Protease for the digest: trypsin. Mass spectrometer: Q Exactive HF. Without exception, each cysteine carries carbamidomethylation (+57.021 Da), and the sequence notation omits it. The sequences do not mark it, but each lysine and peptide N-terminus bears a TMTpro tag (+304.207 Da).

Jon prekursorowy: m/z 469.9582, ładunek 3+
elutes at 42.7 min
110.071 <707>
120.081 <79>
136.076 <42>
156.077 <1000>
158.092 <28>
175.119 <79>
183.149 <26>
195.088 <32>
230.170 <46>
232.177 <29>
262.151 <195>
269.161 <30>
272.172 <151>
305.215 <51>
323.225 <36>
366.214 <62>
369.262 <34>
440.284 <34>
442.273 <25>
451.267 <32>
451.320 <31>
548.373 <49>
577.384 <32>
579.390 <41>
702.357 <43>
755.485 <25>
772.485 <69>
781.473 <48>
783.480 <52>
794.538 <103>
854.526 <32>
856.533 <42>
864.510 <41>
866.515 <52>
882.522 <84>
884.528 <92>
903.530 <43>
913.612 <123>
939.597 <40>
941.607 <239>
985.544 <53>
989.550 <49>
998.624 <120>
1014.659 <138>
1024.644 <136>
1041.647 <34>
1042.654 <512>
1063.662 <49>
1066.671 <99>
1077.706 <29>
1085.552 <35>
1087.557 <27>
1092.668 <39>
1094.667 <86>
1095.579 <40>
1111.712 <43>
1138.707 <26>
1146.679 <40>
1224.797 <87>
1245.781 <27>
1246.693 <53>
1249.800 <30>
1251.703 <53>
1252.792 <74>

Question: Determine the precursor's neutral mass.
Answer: 1406.853 Da, i.e. (m/z − 1.00728) × 3.

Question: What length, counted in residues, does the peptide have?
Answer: 7 residues in total.

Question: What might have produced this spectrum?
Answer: KGFTPLH
Est. probability: 98%

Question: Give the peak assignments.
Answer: 156.077 = y(1) +H; 269.161 = y(2) +L; 366.214 = y(3) +P; 369.262 = b(1)(2+) +K; 794.538 = b(2) +G; 941.607 = b(3) +F; 1042.654 = b(4) +T; 1252.792 = b(6) +PL; 1024.644 = b(4)-18; 913.612 = a(3); 1014.659 = a(4); 1224.797 = a(6); 110.071 = imm. H; 120.081 = imm. F; 305.215 = tag ion

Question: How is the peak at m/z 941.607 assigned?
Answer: m/z: 941.607 | Ion: b(3) | Description: the first 3 residues (KGF), charge 1+